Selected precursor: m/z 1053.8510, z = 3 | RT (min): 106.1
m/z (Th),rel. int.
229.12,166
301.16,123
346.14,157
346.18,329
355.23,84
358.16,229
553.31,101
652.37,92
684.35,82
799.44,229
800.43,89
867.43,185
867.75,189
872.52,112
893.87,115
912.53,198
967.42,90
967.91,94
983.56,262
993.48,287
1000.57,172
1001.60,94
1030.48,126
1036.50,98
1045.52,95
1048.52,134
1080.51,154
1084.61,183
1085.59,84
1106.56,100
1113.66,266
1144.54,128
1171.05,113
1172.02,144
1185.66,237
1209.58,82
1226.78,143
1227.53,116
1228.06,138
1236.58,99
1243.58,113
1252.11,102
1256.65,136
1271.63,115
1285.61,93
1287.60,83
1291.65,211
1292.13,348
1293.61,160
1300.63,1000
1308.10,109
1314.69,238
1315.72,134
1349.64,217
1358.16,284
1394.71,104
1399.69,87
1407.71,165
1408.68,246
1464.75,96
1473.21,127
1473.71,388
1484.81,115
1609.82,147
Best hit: TLMVDPSQEVQENYNFLLQLQEELLK plus a potassium ion in place of a proton (+37.956 Da), site not determined (confidence 40%)
Measured neutral mass: 3158.531 Da
Peak assignments: 346.18 [b3], 355.23 [int LLQ], 872.52 [y7], 983.56 [y8-NH3], 1000.57 [y8], 1113.66 [y9], 1144.54 [y18(2+)], 1243.58 [y20-NH3(2+)], 1252.11 [y20(2+)], 1291.65 [y21-H2O(2+)], 1292.13 [y21-NH3(2+)], 1300.63 [y21(2+)], 1349.64 [y22-NH3(2+)], 1358.16 [y22(2+)], 1407.71 [y23(2+)], 1473.21 [y24(2+)], 1473.71 [y24(2+)+i]

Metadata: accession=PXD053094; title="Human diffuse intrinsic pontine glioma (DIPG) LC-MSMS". The origin of the sample is Homo sapiens. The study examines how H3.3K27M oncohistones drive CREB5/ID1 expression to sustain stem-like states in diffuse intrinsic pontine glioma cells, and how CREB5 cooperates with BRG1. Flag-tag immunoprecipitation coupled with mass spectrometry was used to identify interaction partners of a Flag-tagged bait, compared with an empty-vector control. The protein sample was treated with trypsin for digestion. Mass spectrometer: Q Exactive HF. Fragmentation method: HCD.